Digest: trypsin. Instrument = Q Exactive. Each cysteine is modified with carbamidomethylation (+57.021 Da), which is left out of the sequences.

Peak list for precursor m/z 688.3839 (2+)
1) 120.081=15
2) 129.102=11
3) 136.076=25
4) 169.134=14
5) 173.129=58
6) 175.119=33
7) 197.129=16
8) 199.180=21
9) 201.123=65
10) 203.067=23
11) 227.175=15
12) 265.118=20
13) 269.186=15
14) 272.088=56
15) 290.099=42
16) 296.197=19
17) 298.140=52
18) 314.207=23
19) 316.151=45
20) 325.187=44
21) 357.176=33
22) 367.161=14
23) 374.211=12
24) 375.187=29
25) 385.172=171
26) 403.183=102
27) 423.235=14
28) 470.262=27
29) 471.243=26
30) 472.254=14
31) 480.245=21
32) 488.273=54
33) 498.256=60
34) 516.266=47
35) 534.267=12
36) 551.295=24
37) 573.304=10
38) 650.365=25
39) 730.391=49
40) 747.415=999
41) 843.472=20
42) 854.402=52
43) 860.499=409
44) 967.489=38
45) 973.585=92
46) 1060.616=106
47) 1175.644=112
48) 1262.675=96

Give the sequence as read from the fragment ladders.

At charge 2+, a precursor m/z of 688.3839 gives a neutral mass of 1374.753 Da.

Start at 19.018 (water plus a proton) and follow the y series from the C-terminus:
y1 175.119: +156.101 = R
y3 423.235: +248.116 = a gap that fits F + T (order open)
y4 551.295: +128.060 = Q
y5 650.365: +99.070 = V
y6 747.415: +97.050 = P
y7 860.499: +113.084 = L/I
y8 973.585: +113.086 = L/I
y9 1060.616: +87.031 = S
y10 1175.644: +115.028 = D
y11 1262.675: +87.031 = S
Mass difference, last y ion to MH+: 113.09 = L/I

Take a proton (1.007) as the start and read the b series from the N-terminus:
b2 201.123: +200.116 = a gap that fits L/I + S, or T + V (order open)
b3 316.151: +115.028 = D
b4 403.183: +87.032 = S
b5 516.266: +113.083 = L/I

Partial sequence: LSDSLLPVQ<248.116>R. L stands for leucine or isoleucine, which have the same mass.

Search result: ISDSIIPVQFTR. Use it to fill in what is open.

248.116 = FT (calculated 248.116)
Total: 1374.751 Da calculated, 1374.753 Da from the precursor.

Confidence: 0.99
Peak annotations:
mz,ion
120.081,imm F
169.134,internal-PV-CO
173.129,a2
175.119,y1
197.129,internal-PV
199.180,internal-II-CO
201.123,b2
203.067,internal-SD
227.175,internal-II
272.088,internal-SDS-H2O
290.099,internal-SDS
296.197,internal-SII-H2O
298.140,b3-H2O
314.207,internal-SII
316.151,b3
325.187,internal-PVQ
374.211,y6++
375.187,a4
385.172,b4-H2O
403.183,b4
423.235,y3
472.254,internal-PVQF
488.273,a5
498.256,b5-H2O
516.266,b5
534.267,y4-NH3
551.295,y4
573.304,internal-PVQFT
650.365,y5
730.391,y6-NH3
747.415,y6
843.472,y7-NH3
860.499,y7
973.585,y8
1060.616,y9
1175.644,y10
1262.675,y11